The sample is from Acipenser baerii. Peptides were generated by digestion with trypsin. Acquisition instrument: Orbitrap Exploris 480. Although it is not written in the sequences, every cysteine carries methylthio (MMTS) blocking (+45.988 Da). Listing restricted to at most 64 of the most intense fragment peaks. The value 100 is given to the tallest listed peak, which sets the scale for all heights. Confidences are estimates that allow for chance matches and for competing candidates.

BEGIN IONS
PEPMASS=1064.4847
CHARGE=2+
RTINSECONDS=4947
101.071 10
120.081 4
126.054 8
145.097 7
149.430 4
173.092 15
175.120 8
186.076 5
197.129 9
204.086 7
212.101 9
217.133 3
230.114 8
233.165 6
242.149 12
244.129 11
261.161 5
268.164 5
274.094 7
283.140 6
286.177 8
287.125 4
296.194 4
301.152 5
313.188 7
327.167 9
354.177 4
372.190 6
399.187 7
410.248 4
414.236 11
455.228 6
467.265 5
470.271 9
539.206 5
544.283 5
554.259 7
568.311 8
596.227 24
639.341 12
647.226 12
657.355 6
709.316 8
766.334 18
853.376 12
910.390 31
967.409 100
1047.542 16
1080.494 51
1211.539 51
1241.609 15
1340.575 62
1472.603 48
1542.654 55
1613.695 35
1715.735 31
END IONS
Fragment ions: y1 +R at 175.120 | y4 +SQC at 539.206 | y5 +G at 596.227 | y6 +I at 709.316 | y7 +G at 766.334 | y8 +S at 853.376 | y9 +G at 910.390 | y10 +G at 967.409 | y11 +L at 1080.494 | y12 +M at 1211.539 | y13 +E at 1340.575 | y15 +AM at 1542.654 | y16 +A at 1613.695 | b2 +TA at 173.092 | b3 +I at 286.177 | b4 +Q at 414.236 | b7 +TAA at 657.355 | b3-H2O at 268.164 | b6-H2O at 568.311 | b7-H2O at 639.341 | a2 at 145.097 | internal-QT-H2O at 212.101 | internal-QT at 230.114 | internal-IQ at 242.149 | internal-TAA at 244.129 | internal-QTA-H2O at 283.140 | internal-QTA at 301.152 | internal-AIQ at 313.188 | internal-QTAA at 372.190 | imm Q at 101.071
Top candidate: TAIQTAAMEMLGGSGIGSQCR
Est. probability: 99%
Also possible: nothing close
Modifications: only the fixed ones
Molecular formula: C84H146N26O30S4
Precursor mass error: -1.5 ppm
Intensity explained: 71%
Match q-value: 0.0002
Source protein: Hydroxysteroid dehydrogenase-like protein 2 (hsdl2, A0AAD8LVH7)
Residues: 199-219
Residues whose order the peaks leave open: T1-A2, S18-C20